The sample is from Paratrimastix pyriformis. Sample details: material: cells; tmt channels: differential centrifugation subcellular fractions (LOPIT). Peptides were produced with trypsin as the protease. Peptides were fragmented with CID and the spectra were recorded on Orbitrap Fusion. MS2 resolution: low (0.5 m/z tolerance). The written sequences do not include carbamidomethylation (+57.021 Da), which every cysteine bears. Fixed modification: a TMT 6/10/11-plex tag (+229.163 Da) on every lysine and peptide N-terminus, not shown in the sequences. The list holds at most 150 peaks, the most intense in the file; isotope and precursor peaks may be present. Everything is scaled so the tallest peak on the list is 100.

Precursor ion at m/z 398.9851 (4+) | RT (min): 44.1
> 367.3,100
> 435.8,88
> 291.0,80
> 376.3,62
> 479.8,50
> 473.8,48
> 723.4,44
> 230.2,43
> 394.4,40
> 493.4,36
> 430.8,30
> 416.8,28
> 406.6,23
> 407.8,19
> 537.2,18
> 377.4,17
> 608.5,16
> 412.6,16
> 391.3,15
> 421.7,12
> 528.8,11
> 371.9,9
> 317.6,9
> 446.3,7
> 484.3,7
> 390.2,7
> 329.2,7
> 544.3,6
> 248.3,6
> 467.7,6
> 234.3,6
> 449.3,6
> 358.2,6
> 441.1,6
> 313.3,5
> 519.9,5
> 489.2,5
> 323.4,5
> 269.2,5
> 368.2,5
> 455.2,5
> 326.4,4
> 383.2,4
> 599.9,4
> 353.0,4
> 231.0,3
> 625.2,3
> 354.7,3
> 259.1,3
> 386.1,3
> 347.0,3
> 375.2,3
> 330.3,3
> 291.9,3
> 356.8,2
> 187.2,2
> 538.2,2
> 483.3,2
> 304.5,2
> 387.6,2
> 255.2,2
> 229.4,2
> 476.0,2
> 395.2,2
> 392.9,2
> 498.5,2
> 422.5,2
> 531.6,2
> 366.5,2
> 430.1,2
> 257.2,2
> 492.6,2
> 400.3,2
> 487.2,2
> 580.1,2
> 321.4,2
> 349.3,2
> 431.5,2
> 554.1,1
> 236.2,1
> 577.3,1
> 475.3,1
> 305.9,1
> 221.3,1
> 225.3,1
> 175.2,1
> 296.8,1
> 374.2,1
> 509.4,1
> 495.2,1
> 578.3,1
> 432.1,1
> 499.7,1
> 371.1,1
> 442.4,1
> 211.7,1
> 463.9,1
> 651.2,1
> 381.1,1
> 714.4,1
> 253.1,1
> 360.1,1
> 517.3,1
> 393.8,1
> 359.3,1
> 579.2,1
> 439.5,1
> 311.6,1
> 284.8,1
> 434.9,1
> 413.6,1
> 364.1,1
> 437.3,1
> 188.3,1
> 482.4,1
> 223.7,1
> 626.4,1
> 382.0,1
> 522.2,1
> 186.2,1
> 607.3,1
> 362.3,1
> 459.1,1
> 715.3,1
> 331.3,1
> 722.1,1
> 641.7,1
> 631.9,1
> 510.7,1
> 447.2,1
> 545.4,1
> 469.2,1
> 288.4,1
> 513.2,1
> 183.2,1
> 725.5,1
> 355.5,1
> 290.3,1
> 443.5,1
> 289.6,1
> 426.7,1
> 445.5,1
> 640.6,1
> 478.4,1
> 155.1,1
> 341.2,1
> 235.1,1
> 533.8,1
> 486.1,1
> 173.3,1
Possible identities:
1) FCADHKK, 0.99
Mods: only the fixed ones
Error: -0.0 ppm
Share of listed intensity explained: 45%
Bond coverage: 5 of 6
Source protein: Alpha-actinin A (PAPYR_10900, A0ABQ8U4V7)
Protein positions: 1324-1330
Observed mass: 1591.911 Da
Residues the ladder does not order: F1-C2
Annotated peaks: 367.3 y2++, 376.3 y1+, 394.4 prec-H2O++++, 406.6 y6+++ or b6+++, 421.7 b5-H2O++, 430.8 b5++, 435.8 y3++, 493.4 y4++, 528.8 y5++, 537.2 b2+, 538.2 b2+ isotope, 608.5 b3+, 723.4 b4+